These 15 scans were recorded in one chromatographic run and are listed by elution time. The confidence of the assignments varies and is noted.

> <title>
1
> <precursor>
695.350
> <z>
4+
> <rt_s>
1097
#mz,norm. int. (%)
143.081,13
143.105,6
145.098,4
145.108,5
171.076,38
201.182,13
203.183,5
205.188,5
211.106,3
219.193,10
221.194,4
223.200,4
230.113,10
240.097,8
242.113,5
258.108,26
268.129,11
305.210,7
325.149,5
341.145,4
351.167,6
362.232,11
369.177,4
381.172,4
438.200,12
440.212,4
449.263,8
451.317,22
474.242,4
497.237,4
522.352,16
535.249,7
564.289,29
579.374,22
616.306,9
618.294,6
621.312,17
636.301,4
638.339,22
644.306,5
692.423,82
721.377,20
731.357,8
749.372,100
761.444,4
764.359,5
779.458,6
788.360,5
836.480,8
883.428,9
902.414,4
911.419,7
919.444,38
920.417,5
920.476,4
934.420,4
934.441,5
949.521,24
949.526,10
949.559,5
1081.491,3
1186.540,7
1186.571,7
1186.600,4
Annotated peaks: no assignments
Peptide: none found

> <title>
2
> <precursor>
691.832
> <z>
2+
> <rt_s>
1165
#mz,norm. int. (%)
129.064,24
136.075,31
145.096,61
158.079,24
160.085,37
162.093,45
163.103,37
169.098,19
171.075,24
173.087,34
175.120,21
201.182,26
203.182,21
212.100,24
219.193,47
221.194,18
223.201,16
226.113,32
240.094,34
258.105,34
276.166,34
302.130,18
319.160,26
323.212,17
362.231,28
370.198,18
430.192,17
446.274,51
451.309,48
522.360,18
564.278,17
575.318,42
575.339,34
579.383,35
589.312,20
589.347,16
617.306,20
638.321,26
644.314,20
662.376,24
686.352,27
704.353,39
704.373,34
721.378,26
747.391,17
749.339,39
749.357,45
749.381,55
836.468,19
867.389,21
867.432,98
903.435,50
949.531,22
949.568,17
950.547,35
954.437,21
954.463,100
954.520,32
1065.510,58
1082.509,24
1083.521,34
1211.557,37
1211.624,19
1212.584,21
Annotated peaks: no assignments
Peptide: not identified

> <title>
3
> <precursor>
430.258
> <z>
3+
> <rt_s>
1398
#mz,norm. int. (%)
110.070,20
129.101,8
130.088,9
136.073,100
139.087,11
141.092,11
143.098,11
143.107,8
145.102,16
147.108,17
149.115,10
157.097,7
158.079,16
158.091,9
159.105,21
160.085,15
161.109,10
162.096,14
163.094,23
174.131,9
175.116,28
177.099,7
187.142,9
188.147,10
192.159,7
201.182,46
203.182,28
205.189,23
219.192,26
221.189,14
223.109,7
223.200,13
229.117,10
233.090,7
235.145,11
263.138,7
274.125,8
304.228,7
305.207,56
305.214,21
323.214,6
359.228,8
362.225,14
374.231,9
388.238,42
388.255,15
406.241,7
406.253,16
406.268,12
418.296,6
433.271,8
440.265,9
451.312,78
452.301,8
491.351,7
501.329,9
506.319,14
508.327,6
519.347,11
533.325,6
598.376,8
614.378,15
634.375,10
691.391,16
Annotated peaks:
* 158.091 = y1-NH3
* 175.116 = y1
* 305.214 = tag ion
* 440.265 = y8-H2O 2+
* 501.329 = y4
* 598.376 = y5
* 634.375 = b3
* 691.391 = b4
Peptide: (itraq8)-SLEGPVRAR [uncertain, 45%]

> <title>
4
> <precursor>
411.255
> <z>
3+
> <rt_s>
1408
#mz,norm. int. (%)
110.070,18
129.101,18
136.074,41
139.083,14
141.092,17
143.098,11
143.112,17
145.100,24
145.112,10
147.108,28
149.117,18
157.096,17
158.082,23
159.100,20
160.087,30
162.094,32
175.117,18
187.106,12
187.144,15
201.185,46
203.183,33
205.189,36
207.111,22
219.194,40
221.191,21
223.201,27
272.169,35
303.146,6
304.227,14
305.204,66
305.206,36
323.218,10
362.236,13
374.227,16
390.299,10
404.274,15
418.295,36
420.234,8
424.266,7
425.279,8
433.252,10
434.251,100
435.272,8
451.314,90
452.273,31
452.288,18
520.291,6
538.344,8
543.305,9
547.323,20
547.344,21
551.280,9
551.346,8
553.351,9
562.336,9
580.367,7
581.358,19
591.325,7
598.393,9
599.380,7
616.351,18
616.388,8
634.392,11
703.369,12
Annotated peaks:
* 175.117 = y1
* 272.169 = y2
* 434.251 = b1
* 547.344 = b2
Peptide: (itraq8)-ELRRTPR [outside chance, 30%]

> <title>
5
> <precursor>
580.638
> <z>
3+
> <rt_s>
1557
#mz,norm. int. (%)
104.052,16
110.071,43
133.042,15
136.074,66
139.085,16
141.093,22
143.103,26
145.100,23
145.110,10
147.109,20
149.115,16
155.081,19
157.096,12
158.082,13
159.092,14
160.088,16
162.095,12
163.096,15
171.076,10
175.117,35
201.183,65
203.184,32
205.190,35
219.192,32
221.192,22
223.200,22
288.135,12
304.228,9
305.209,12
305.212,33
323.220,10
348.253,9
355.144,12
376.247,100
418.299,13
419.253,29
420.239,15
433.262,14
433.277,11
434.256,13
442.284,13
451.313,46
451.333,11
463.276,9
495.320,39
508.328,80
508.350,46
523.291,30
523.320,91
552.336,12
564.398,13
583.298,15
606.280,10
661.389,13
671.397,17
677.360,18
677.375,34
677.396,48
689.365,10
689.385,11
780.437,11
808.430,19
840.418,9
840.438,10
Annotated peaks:
* 104.052 = M immonium
* 133.042 = C(cam) immonium
* 136.074 = Y immonium
* 305.212 = tag ion
* 348.253 = a1
* 376.247 = b1
* 451.313 = y1
* 495.320 = a2
* 508.328 = y2
* 523.320 = b2
* 671.397 = y3
* 677.396 = b4
* 780.437 = a5
* 808.430 = b5
Peptide: (itraq8)-AFPGMC(cam)TYGK(itraq8) [favoured, 80%]

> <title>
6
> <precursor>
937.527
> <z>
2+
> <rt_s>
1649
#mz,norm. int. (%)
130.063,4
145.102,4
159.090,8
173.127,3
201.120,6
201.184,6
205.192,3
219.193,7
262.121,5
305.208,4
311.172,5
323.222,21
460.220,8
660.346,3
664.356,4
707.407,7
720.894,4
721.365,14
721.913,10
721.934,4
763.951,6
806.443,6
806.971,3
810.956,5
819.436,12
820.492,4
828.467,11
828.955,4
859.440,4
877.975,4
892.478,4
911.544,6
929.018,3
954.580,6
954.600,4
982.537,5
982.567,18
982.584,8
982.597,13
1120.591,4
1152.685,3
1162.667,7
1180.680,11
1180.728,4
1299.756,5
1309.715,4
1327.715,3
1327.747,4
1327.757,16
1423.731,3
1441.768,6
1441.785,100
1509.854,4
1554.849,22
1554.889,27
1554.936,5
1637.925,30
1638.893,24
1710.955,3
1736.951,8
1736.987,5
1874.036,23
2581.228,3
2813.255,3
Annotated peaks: no assignments
Peptide: no reliable match

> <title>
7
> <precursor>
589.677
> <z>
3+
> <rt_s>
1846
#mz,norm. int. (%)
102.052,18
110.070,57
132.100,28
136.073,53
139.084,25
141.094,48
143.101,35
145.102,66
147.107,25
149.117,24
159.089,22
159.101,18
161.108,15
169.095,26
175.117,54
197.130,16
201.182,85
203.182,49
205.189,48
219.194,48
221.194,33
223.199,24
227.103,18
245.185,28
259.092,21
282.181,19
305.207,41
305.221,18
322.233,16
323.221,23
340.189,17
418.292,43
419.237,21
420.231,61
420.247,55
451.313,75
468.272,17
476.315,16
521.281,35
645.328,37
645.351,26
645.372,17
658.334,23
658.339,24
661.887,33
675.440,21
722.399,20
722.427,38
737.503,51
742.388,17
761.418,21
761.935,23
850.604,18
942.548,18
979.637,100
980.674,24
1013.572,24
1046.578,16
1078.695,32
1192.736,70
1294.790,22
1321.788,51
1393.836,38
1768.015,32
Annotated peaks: no assignments
Peptide: unknown

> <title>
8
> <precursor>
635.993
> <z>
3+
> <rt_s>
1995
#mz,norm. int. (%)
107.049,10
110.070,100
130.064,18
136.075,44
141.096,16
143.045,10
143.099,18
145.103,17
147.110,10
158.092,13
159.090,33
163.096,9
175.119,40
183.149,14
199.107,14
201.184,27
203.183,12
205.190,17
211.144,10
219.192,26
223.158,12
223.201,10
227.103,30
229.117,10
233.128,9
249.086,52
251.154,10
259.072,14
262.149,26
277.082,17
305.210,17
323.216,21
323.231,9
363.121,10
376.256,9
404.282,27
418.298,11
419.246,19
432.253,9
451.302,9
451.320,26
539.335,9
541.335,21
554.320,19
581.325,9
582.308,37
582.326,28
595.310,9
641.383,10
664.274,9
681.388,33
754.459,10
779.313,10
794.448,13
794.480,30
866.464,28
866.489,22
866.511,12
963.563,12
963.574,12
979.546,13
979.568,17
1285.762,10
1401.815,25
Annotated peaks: no assignments
Peptide: no peptide assigned

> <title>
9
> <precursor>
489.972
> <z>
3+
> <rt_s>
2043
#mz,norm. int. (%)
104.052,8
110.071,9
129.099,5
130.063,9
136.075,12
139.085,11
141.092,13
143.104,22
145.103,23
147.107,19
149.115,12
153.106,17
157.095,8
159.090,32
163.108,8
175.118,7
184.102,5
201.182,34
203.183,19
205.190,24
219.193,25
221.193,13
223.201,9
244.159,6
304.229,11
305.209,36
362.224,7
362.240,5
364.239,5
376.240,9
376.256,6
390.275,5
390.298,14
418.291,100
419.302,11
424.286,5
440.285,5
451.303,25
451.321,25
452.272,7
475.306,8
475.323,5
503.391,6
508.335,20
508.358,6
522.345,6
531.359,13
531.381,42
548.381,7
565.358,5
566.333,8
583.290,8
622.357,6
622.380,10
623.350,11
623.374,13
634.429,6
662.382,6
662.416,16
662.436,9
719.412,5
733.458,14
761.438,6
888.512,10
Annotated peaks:
* 104.052 = M immonium
* 305.209 = tag ion
* 390.298 = a1
* 418.291 = b1
* 451.321 = y1
* 503.391 = a2
* 508.335 = y2
* 531.381 = b2
* 622.380 = y3
* 634.429 = a3
* 662.416 = b3
* 733.458 = b4
Peptide: (itraq8)-ILMAINGK(itraq8) [probable, 90%]

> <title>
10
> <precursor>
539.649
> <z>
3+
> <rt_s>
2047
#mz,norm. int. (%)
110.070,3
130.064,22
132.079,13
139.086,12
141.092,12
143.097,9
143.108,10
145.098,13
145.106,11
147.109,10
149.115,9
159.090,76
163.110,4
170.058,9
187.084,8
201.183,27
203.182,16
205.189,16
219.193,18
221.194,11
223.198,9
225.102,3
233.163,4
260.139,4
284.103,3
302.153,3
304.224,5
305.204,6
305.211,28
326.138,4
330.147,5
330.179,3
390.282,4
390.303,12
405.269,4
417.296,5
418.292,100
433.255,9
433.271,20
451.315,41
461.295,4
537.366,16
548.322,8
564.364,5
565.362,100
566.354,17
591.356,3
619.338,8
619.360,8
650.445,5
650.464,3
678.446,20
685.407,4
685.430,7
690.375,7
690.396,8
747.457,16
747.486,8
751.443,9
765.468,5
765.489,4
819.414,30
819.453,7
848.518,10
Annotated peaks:
* 159.090 = W immonium
* 305.211 = tag ion
* 390.303 = a1
* 418.292 = b1
* 451.315 = y1
* 537.366 = a2
* 565.362 = b2
* 650.445 = a3
* 678.446 = b3
* 747.457 = b4-H2O
* 751.443 = y3
* 765.489 = b4
* 848.518 = b5-H2O
Peptide: (itraq8)-IFLSTWNK(itraq8) [uncertain, 50%]

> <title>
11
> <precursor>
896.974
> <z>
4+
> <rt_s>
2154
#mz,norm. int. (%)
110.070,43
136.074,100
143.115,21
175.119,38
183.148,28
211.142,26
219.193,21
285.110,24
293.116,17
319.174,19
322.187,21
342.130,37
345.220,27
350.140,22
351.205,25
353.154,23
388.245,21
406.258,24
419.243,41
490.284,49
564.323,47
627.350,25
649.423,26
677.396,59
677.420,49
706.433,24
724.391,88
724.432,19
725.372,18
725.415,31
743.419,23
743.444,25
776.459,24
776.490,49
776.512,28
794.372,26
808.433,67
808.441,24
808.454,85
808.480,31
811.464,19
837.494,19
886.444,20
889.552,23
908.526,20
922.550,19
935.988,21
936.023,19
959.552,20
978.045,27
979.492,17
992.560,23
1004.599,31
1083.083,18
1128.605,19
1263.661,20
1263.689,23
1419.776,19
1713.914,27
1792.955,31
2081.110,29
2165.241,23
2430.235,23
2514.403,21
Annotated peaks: no assignments
Peptide: unknown

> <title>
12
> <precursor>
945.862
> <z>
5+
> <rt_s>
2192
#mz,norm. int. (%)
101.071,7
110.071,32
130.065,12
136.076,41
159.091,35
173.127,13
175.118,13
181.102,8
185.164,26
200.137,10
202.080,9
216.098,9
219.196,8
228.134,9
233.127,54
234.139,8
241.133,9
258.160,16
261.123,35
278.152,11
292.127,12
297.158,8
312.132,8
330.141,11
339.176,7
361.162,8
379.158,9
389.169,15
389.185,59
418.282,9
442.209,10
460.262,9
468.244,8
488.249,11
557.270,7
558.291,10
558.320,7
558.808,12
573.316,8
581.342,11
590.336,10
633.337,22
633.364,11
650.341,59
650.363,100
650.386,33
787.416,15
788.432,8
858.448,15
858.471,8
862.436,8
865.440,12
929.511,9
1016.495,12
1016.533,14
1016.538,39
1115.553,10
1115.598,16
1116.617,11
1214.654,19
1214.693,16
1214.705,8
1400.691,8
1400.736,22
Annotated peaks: no assignments
Peptide: no peptide assigned

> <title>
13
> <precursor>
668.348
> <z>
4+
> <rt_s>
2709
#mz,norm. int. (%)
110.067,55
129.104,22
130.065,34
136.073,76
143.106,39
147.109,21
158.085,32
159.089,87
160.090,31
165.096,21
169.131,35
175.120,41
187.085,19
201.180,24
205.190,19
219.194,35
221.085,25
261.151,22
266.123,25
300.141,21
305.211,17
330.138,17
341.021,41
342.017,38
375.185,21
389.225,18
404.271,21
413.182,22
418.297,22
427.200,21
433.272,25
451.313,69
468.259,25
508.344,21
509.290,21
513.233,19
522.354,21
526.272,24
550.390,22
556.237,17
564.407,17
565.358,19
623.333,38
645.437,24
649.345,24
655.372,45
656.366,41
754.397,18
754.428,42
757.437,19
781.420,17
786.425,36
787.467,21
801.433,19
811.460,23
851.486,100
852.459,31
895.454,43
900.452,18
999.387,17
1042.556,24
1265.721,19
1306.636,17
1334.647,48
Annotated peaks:
* 136.073 = Y immonium
* 159.089 = W immonium
* 175.120 = y1
* 413.182 = int. PEW
* 526.272 = b6 2+
* 655.372 = y5
* 754.428 = y6
* 786.425 = b4
* 801.433 = y13-H2O 2+
* 851.486 = y7
* 1334.647 = b9
Peptide: (itraq8)-GFNYHQGPEWLWPVGYFLR [favoured, 80%]

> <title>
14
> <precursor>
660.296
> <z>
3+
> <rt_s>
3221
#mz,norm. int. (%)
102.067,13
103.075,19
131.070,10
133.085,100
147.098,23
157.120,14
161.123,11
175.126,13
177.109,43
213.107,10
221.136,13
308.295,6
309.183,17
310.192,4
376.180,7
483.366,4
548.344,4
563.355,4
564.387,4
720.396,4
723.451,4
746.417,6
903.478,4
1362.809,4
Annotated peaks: no assignments
Peptide: no peptide assigned

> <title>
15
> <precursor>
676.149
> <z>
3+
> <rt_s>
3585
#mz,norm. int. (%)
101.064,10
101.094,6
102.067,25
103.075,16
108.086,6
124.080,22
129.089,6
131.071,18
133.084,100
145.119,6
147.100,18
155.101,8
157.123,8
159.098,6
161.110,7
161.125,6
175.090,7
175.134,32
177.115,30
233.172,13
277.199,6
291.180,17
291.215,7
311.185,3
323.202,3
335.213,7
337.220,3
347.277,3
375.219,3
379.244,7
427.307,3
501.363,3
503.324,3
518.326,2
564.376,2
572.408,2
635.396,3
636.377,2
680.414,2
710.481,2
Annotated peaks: no assignments
Peptide: no peptide assigned

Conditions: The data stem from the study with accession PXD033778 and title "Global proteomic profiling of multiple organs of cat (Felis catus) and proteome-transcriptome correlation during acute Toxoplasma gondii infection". The specimen is from Felis catus. Conditions of this sample: time: 7 days post-infection. Protease for the digest: trypsin. Measurements were performed with TripleTOF 5600 as the instrument.